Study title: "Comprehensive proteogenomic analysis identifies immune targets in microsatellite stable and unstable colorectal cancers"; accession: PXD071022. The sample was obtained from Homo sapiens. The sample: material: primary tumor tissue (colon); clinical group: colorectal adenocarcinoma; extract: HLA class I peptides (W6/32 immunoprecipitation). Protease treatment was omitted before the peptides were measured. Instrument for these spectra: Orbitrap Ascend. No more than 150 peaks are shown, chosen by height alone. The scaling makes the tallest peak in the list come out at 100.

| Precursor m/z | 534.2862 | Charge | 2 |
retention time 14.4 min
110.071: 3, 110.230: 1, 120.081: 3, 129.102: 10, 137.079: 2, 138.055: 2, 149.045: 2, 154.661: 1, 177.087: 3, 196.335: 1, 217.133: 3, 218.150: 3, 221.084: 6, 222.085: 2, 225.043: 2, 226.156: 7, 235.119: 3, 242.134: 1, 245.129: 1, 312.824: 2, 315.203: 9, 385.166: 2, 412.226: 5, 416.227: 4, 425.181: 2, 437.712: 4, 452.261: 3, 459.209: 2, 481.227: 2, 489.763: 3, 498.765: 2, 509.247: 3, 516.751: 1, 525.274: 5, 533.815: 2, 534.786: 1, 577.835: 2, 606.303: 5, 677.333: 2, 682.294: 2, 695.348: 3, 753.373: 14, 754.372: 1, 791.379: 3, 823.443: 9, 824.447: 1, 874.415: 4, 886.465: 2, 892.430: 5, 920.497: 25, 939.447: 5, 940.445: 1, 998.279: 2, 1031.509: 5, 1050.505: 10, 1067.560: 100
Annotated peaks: y2 218.150 | y3 315.203 | y4 452.261 | y6 695.348 | y7 823.443 | y7 2+ 412.226 | y8 920.497 | b2 245.129 | b6 753.373 | b8 2+ 489.763 | y6-H2O 677.333 | a2 217.133 | parent 1067.560 | internal KQDH 509.247 | internal PKQDH 606.303 | immonium H 110.071 | immonium F 120.081 | b6 13C 754.372 | y7 13C 824.447
Best match: FPKQDHPKA [0.99]
Formula: C49H74N14O13; Calculated mass: 1066.5560 Da; Mass error: +1.7 ppm; Share of listed intensity explained: 63%; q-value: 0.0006; Protein: Lysosomal-trafficking regulator (LYST, Q99698); Location: 195-203; Species: Homo sapiens; Observed mass: 1066.558 Da; Order taken from the database: Q4-D5